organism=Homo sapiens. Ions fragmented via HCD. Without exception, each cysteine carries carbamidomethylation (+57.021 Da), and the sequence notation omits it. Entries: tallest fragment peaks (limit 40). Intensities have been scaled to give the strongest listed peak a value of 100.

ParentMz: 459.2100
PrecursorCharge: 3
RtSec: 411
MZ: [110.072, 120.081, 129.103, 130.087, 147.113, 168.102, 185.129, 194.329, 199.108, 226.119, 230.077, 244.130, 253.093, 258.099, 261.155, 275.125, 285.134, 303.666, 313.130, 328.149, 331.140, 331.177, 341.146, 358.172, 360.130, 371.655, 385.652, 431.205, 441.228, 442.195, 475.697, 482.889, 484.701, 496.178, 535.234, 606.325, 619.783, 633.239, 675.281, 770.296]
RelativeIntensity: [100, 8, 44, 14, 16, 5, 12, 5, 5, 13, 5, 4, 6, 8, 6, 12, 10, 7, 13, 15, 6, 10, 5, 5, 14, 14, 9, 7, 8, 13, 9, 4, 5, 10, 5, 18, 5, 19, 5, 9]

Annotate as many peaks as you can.
y1 +K (147.113), y2 +N (261.155), y5 +PTF (606.325), y5++ (303.666), y10++ (619.783), b2 +HH (275.125), b5 +DQD (633.239), b6 +H (770.296), b6++ (385.652), b8++ +PT (484.701), y1-H2O (129.103), y1-NH3 (130.087), y2-NH3 (244.130), b8-H2O++ (475.697), internal PT (199.108), internal HD (253.093), internal HDQD (496.178), immonium H (110.072), immonium F (120.081)

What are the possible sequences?
HHDQDHPTFNK, near certain, 99%

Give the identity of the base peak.
m/z 110.072 corresponds to immonium H, i.e. the immonium ion of histidine.